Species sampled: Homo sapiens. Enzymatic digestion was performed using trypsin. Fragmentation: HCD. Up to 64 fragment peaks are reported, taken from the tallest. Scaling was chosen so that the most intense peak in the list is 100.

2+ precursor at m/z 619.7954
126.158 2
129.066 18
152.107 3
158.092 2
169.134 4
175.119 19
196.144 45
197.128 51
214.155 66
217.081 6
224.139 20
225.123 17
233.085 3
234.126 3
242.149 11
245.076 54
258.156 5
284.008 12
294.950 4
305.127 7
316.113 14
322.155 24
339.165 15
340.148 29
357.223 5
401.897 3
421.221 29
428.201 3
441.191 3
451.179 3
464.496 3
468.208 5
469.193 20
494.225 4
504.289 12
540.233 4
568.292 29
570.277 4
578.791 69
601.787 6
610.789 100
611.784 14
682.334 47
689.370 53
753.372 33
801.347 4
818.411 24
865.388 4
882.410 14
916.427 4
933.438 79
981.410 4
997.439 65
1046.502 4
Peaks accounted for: 158.092 is y1-NH3+, 175.119 is y1+, 214.155 is a2+, 217.081 is internal DE-CO, 224.139 is b2-H2O+, 225.123 is b2-NH3+, 242.149 is b2+, 245.076 is internal DE, 258.156 is y2-CH4SO+, 305.127 is y2-NH3+, 316.113 is internal DEA, 322.155 is y2+, 339.165 is b3-H2O+, 340.148 is b3-NH3+, 357.223 is y3-CH4SO+, 421.221 is y3+, 468.208 is b4-H2O+, 469.193 is b4-NH3+, 504.289 is y4-CH4SO+, 540.233 is b5-NH3+, 568.292 is y4+, 610.789 is parent-H2O++, 682.334 is y5+, 689.370 is y6-CH4SO+, 753.372 is y6+, 801.347 is b7-NH3+, 818.411 is y7-CH4SO+, 865.388 is y7-NH3+, 882.410 is y7+, 933.438 is y8-CH4SO+, 997.439 is y8+
Sequence: QIDEANFVM(ox)R (high)
Modified residues: oxidation on M9 | Molecular formula: C52H83N15O18S | Source protein: Alpha-N-acetylneuraminide alpha-2,8-sialyltransferase (ST8SIA1, Q92185) | Residues whose order the peaks leave open: Q1-I2